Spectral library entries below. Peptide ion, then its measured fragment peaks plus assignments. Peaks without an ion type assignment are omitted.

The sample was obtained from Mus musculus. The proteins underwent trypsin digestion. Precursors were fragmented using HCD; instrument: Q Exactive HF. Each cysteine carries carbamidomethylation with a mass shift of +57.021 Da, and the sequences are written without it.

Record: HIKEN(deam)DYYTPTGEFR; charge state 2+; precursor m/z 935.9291
(120.081,0.046) "imm F"
(136.075,0.022) "imm Y"
(175.118,0.123) "y1"
(223.155,1.000) "a2"
(242.183,0.032) "internal IK"
(251.149,0.575) "b2"
(322.186,0.170) "y2"
(373.172,0.045) "internal KEN(deam)"
(379.245,0.045) "b3"
(488.198,0.025) "internal KEN(deam)D"
(490.278,0.070) "b4-H2O"
(623.315,0.074) "b5"
(706.349,0.167) "y6"
(790.376,0.040) "y7-NH3"
(807.405,0.083) "y7"
(810.861,0.122) "y13^2+"
(970.452,0.071) "y8"
(1116.505,0.042) "y9-NH3"
(1133.522,0.236) "y9"
(1230.533,0.072) "y10-H2O"
(1248.551,0.284) "y10"
(1363.576,0.272) "y11"
(1492.616,0.227) "y12"
(1602.716,0.043) "y13-H2O"
(1603.695,0.039) "y13-NH3"
(1620.713,0.355) "y13"
Confidence in the match: very high